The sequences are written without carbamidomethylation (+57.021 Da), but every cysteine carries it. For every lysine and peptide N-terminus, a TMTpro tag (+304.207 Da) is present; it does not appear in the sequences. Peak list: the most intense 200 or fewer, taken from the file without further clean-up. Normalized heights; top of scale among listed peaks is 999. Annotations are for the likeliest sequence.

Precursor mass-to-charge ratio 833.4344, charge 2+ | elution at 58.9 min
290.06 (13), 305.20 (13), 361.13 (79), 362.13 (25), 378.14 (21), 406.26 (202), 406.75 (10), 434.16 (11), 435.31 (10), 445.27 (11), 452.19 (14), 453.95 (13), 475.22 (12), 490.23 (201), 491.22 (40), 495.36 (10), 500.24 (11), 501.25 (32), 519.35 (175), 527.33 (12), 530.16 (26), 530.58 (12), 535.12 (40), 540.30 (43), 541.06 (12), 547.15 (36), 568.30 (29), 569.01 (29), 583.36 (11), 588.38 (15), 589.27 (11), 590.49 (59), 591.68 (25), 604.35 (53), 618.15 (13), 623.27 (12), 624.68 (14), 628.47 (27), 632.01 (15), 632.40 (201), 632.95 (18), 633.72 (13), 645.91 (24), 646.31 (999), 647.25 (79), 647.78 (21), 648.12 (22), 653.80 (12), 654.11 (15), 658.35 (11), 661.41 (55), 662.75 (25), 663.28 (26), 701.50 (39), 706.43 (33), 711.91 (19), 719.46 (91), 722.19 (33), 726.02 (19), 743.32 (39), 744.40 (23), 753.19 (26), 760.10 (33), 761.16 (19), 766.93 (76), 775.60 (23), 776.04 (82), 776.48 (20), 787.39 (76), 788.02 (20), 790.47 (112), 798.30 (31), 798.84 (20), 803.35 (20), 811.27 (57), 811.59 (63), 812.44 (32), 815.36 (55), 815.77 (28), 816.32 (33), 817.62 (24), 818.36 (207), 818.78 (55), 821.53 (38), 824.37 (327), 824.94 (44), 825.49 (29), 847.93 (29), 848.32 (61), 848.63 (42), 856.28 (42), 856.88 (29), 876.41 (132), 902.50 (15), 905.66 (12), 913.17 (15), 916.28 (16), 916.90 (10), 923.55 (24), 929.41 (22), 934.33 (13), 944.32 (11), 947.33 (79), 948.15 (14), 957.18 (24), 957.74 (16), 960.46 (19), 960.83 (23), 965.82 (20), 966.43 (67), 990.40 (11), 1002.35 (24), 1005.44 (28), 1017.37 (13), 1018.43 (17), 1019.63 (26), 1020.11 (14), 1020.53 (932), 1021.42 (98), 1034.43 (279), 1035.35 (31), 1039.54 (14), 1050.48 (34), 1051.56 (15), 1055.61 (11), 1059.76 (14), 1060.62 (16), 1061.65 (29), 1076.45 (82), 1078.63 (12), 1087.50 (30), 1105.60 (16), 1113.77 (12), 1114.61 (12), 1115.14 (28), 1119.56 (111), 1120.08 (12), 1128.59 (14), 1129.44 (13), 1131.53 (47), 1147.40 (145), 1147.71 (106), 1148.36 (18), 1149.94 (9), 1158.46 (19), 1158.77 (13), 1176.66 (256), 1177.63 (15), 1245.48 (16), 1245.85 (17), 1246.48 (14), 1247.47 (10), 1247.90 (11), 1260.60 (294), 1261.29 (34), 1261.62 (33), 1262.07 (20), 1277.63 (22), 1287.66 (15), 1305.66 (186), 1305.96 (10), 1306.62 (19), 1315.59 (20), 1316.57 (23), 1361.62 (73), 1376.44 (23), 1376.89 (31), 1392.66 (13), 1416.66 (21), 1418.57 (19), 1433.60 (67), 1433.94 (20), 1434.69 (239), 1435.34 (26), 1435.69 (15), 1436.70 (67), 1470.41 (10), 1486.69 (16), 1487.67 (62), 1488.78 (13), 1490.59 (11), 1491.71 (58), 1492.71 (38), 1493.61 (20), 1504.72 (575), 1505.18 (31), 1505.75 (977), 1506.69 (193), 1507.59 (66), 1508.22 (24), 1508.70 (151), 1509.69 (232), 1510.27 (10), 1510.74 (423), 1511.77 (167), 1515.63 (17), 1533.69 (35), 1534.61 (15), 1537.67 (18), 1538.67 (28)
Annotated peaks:
mz,ion
646.31,y6
1020.53,b7
824.37,parent-H2O^2
1260.60,y12
1034.43,y10
1176.66,b9
1434.69,b11
818.36,y8
406.26,b1
490.23,y4
632.40,b3
1305.66,b10
519.35,b2
1147.40,y11
1119.56,b8
1021.42,b7 isotope
719.46,b4
647.25,y6 isotope
947.33,y9
361.13,y3
1491.71,b12
604.35,a3
848.63,b5
491.22,y4 isotope
701.50,b4-H2O
743.32,y7-H2O
1492.71,b12 isotope
547.15,y5
501.25,b2-H2O
1035.35,y10 isotope
362.13,y3 isotope
929.41,y9-H2O
1416.66,b11-H2O
1177.63,b9 isotope
948.15,y9 isotope
Candidates:
1. TLLSEGDVGEEGR, probability 0.99
PTMs: only the fixed ones
Formula: C63[13C]7H117N17[15N]2O27
Monoisotopic mass: 1664.8542 Da
Precursor error: +0.0 ppm
Explained intensity: 45%
Taxon: Streptomyces formicae
Neutral mass: 1664.854 Da

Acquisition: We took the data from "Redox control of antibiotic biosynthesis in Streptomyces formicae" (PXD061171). The sample under study is from Streptomyces formicae. Sample details: material: whole-cell biomass; medium: SFM agar; time: 5 days growth. Digestion: trypsin. The instrument was Orbitrap Eclipse, and the fragmentation method was CID. Expect fragment mass errors of up to 0.5 m/z.